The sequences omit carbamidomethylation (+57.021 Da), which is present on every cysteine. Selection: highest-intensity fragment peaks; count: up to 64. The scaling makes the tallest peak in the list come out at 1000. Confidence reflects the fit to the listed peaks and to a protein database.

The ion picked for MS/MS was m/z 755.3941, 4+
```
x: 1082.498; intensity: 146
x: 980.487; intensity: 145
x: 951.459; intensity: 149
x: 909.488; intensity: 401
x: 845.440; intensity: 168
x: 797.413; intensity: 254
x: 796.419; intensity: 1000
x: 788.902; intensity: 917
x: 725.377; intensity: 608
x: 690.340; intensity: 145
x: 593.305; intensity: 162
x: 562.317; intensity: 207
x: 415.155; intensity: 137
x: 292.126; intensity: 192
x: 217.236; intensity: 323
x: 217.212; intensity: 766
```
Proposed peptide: VVGQGTHKELLANNDIYQEIAYSQLSK [0.60]
What each peak is: YQ internal at 292.126, ANND internal at 415.155, y5 at 562.317, y6 at 725.377, b15^2 at 788.902, y7 at 796.419, b16^2 at 845.440, y8 at 909.488

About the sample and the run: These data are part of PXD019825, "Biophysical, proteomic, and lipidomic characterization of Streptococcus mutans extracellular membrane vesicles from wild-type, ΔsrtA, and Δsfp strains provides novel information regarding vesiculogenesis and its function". In terms of species, the sample is from Streptococcus mutans serotype C. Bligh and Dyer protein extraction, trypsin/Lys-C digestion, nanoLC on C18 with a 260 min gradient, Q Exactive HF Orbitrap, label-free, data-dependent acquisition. Experimental condition: material: cytoplasmic membrane; medium: Terleckyj defined medium; genotype: srtA deletion. Enzymatic digestion was performed using trypsin. Acquisition instrument: Q Exactive HF.